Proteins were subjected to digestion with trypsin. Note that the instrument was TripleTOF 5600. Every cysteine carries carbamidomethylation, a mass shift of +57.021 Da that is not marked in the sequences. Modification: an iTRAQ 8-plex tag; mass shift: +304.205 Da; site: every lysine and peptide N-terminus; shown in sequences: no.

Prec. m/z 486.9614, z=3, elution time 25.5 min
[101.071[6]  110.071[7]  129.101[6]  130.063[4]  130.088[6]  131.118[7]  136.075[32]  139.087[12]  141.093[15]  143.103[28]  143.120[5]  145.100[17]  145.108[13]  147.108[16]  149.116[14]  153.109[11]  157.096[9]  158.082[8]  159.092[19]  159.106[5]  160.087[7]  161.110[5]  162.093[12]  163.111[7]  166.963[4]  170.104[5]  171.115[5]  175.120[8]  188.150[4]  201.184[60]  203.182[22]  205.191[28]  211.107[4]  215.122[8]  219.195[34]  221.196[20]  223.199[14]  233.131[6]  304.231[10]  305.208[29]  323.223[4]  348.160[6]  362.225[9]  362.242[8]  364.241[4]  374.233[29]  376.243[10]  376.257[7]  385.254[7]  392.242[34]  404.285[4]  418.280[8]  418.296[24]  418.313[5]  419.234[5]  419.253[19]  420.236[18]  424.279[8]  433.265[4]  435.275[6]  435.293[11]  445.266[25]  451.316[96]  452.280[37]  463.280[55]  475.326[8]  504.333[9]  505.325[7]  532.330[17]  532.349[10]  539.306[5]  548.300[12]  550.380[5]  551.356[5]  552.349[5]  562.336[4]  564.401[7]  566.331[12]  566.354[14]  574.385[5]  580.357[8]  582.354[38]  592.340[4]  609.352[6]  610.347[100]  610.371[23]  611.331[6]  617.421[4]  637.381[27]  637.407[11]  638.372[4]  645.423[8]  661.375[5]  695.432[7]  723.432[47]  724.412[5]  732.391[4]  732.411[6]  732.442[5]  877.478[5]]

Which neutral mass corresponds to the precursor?
Multiplying (m/z − 1.00728) by 3 gives a neutral mass of 1457.862 Da.

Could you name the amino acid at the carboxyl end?
Lysine, i.e. K.

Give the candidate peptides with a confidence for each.
AVFTVDAK
Conf.: almost certain

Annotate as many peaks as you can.
451.316: y1 | 637.381: y3 | 419.253: y5++ | 376.243: b1 | 723.432: b4 | 505.325: y2-NH3

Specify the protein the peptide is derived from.
non-specific serine/threonine protein kinase (AATK, A0ABI7XEC8), residues 187 to 194.

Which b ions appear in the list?
b1 and b4.